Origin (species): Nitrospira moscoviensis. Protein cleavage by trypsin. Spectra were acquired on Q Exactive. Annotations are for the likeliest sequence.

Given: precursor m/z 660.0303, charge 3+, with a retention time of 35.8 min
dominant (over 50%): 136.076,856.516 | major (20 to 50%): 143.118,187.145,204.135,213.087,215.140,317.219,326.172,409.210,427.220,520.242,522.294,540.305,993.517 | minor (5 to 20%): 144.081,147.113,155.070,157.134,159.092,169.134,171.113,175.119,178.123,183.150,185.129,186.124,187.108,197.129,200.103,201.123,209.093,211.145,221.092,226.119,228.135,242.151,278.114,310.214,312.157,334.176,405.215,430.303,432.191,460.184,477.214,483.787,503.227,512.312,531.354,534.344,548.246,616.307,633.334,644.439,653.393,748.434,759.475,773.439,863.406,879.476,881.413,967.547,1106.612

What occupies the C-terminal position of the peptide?
Lysine, i.e. K.

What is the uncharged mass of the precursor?
1977.069 Da, which is the difference m/z − 1.00728 multiplied by 3.

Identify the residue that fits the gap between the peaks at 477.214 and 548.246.
Delta = 71.032; match: alanine (A) (residue mass 71.037).

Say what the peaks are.
147.113 is y1+ +K, 204.135 is y2+ +G, 317.219 is y3+ +L, 430.303 is y4+ +I, 531.354 is y5+ +T, 644.439 is y6+ +L, 759.475 is y7+ +D, 856.516 is y8+ +P, 221.092 is b2+ +YG, 278.114 is b3+ +G, 477.214 is b5+ +AQ, 548.246 is b6+ +A, 881.413 is b9+ +LYG, 186.124 is y2-H2O+, 187.108 is y2-NH3+, 967.547 is y9-NH3+, 483.787 is y9-H2O++, 460.184 is b5-NH3+, 863.406 is b9-H2O+, 326.172 is PDL internal, 334.176 is LYG internal, 405.215 is ALYG internal, 427.220 is PDLT internal, 540.305 is PDLTI internal, 136.076 is imm(Y)

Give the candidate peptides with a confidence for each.
YGGAQALYGIQPDLTILGK
Probability: 99%

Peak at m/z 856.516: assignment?
m/z 856.516 is labelled y8+, which refers to the last 8 residues (PDLTILGK), charge 1+.